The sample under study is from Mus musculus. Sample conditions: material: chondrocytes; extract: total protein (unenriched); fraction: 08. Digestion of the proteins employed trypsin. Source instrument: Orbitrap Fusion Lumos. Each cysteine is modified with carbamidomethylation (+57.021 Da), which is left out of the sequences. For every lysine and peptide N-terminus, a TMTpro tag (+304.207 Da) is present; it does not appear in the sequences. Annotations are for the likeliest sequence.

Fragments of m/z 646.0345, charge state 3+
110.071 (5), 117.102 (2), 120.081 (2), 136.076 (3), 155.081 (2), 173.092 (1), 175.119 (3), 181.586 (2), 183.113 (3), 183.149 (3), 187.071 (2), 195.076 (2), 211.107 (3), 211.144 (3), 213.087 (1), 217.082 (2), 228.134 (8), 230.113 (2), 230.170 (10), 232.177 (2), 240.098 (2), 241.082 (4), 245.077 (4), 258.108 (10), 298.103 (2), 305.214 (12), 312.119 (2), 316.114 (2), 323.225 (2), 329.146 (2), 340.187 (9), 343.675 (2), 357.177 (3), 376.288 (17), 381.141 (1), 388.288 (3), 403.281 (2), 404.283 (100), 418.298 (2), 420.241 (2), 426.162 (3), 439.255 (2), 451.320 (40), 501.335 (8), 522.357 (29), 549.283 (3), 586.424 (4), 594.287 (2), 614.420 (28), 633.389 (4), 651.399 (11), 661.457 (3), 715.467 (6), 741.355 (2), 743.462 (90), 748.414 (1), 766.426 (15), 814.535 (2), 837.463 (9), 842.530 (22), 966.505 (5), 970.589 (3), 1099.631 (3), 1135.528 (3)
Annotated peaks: 404.283 b1, 743.462 b4, 451.320 y1, 522.357 y2, 614.420 b3, 842.530 b5, 376.288 a1, 766.426 y4, 305.214 whole tag, 651.399 y3, 258.108 QE internal, 340.187 PLE internal, 837.463 y5, 501.335 b2, 228.134 VQ internal, 715.467 a4, 966.505 y6, 633.389 y3-H2O, 586.424 a3, 245.077 DE internal, 357.177 EVQ internal, 211.144 PL internal, 1099.631 b7, 183.149 PL-CO internal, 970.589 b6, 316.114 EAD internal, 240.098 QE-H2O internal, 298.103 EAD-H2O internal, 814.535 a5, 329.146 QEA internal, 187.071 AD internal, 439.255 PLEV internal, 230.113 QE-CO internal, 217.082 DE-CO internal, 748.414 y4-H2O
Peptide call: VPLEVQEADEAK, 0.99
Mods: only the fixed ones | Calculated monoisotopic mass: 1935.0810 Da | Precursor error: +0.3 ppm | Explained intensity: 86% | Source protein: Valine--tRNA ligase (Vars1, Q9Z1Q9) | Position in protein: 1230-1241 | Order not fixed by the main ion series: none